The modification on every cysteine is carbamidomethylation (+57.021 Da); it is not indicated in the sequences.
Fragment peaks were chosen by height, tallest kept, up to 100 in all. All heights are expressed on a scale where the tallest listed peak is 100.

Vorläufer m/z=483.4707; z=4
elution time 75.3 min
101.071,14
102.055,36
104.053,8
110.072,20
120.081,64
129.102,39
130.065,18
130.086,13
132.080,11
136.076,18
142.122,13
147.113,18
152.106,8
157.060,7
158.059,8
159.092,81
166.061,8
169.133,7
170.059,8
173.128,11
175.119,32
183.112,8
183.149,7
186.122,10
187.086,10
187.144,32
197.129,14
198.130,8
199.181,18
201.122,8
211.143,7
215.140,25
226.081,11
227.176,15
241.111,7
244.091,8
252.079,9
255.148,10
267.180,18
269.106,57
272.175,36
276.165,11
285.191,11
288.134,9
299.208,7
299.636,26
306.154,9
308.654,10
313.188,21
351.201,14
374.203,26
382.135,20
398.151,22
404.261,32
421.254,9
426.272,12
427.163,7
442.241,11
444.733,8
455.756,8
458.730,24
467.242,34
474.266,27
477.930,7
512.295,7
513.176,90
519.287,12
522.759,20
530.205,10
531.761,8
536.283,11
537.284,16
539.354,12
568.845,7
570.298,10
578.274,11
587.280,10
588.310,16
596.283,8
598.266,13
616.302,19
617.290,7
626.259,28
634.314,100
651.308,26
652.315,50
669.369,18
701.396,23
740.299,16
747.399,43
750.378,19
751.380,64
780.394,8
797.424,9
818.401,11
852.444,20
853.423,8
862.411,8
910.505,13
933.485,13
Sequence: MHEDINEEWIS[Formyl]DKTR
Chance of being right: 0.90
Modifications: formylation on S11; Formula: C81H123N23O30S; Error: +0.5 ppm; Matched intensity: 43%; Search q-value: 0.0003; Protein match: NADH-ubiquinone oxidoreductase 75 kDa subunit, mitochondrial (Ndufs1, Q91VD9); Location: 277-291; Measured neutral mass: 1929.854 Da
Marked peaks: 175.119 [y1+], 276.165 [y2+], 404.261 [y3+], 519.287 [y4+], 634.314 [y5+], 747.399 [y6+], 374.203 [y6++], 933.485 [y7+], 467.242 [y7++], 531.761 [y8++], 596.283 [y9++], 269.106 [b2+], 398.151 [b3+], 513.176 [b4+], 626.259 [b5+], 740.299 [b6+], 616.302 [y5-H2O+], 617.290 [y5-NH3+], 308.654 [y5-H2O++], 458.730 [y7-NH3++], 522.759 [y8-H2O++], 587.280 [y9-H2O++], 241.111 [a2+], 598.266 [a5+], 382.135 [HED internal], 102.055 [imm(E)], 104.053 [imm(M)], 110.072 [imm(H)], 159.092 [imm(W)]

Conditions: The sample derives from Mus musculus. Cleaved with trypsin.